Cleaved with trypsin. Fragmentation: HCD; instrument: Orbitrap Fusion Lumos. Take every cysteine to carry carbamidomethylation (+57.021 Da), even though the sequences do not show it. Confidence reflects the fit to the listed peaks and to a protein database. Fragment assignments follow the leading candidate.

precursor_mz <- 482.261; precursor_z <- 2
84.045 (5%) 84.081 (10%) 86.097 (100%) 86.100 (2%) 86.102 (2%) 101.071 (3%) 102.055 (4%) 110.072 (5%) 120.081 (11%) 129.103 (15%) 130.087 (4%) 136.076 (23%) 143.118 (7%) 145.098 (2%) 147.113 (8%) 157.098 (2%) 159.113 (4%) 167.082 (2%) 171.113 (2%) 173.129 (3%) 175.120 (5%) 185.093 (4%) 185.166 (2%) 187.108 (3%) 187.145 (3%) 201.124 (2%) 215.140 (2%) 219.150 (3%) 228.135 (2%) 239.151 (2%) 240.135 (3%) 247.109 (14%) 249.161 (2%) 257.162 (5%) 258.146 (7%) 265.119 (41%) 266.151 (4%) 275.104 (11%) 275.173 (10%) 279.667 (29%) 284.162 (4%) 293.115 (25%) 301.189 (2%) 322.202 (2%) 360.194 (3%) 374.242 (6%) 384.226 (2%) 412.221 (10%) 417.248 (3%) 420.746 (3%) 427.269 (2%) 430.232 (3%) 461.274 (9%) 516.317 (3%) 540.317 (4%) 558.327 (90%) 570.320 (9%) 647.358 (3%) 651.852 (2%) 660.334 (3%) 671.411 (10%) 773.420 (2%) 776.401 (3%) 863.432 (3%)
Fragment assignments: y1 +K 147.113; y2 +Q 275.173; y3 +V 374.242; y4 +S 461.274; y5 +P 558.327; y5(2+) 279.667; y6 +I 671.411; b2 +EY 293.115; y1-H2O 129.103; y1-NH3 130.087; y2-H2O 257.162; y2-NH3 258.146; y5-H2O 540.317; b2-H2O 275.104; a1 102.055; a2 265.119; internal PS-CO 157.098; internal PS-H2O 167.082; internal PS 185.093; internal VQ 228.135; internal PSV-H2O 266.151; internal PSV 284.162; internal PSVQ 412.221; imm(E-H2O) 84.045; imm(K-NH3) 84.081; imm(L/I) 86.097; imm(Q) 101.071; imm(Y) 136.076
Match: EYIPSVQK
Certainty: 99%
Molecular formula: C44H70N10O14
Bonds covered: 6 of 7
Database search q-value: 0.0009
Order not shown by the fragments: E1-Y2
Likely also present: VSEMVIER [z=2] - y1 175.120; b2 187.108; y3 417.248; y4 516.317; y5 647.358; y6 776.401; y7 863.432